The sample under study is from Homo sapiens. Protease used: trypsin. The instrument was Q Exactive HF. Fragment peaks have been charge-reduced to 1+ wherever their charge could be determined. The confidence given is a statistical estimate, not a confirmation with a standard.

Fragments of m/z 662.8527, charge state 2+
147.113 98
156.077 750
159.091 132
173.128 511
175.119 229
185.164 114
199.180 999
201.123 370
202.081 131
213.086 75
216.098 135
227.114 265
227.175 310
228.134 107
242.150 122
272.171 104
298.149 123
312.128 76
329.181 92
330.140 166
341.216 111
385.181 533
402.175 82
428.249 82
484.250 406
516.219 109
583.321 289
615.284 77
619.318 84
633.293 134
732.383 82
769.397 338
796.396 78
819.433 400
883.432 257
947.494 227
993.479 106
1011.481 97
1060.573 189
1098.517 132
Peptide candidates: {"TVIQSLTM[Oxidation]YPR": 0.99}
Mods: oxidation on M8 | Error: +3.9 ppm | Protein: Symplekin (SYMPK, Q92797) | Species: Homo sapiens | Observed mass: 1323.691 Da | Order not shown by the fragments: T1-V2, L6-Y9
Annotation:
a2	173.128
y1	175.119
b2	201.123
y2	272.171
internal-IQS	329.181
internal-VIQ	341.216
internal-VIQS	428.249
y5-CH4SO	619.318
y6	796.396
y7-CH4SO	819.433
y7	883.432
y8-CH4SO	947.494
y8-H2O	993.479
y8	1011.481
y9-CH4SO	1060.573